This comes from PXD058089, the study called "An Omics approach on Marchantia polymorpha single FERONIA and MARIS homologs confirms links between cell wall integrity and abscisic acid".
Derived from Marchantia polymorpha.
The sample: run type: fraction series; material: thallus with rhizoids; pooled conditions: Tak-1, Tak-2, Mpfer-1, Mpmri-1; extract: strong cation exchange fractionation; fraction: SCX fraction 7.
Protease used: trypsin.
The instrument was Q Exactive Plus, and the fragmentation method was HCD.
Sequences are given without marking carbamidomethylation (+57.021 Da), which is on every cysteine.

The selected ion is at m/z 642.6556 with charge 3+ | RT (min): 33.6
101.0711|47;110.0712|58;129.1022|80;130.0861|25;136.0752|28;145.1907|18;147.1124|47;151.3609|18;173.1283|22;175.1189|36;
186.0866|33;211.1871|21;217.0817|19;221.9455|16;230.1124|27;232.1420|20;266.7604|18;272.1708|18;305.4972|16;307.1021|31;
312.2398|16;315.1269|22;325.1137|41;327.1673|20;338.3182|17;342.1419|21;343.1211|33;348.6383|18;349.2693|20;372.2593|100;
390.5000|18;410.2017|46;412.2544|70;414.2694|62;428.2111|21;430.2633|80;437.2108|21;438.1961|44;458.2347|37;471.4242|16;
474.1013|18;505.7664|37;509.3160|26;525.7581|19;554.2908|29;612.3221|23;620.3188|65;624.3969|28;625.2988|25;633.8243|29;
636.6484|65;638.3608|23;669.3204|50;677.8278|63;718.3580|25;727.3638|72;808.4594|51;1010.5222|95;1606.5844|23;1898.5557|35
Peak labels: 147.1124: y1 | 372.2593: y3 | 509.3160: y4 | 638.3608: y5 | 808.4594: y7 | 1010.5222: y9 | 505.7664: y9^2 | 620.3188: y11^2 | 677.8278: y12^2 | 727.3638: y13^2 | 186.0866: b2 | 129.1022: y1-18 | 130.0861: y1-17 | 718.3580: y13-18^2 | 342.1419: b4-18 | 343.1211: b4-17 | 554.2908: b6-18 | 669.3204: b7-18 | 101.0711: a1 | 636.6484: prec-18^3 | 217.0817: internal DT | 230.1124: internal TQ | 437.2108: internal GIEH | 110.0712: Imm-H
Matches: {"QGSSIVDTQSDGIEHPKK": 0.99}
Modified residues: none
Precursor mass error: -2.1 ppm
Intensity explained: 52%
Source protein: alpha,alpha-trehalose-phosphate synthase (UDP-forming) (AXG93_2852s1030, A0A176WKJ3)
Residues: 451-468
Measured neutral mass: 1924.945 Da
Order not shown by the fragments: Q1-G2, S3-I5, T8-Q9, S10-D11, G12-I13, P16-K17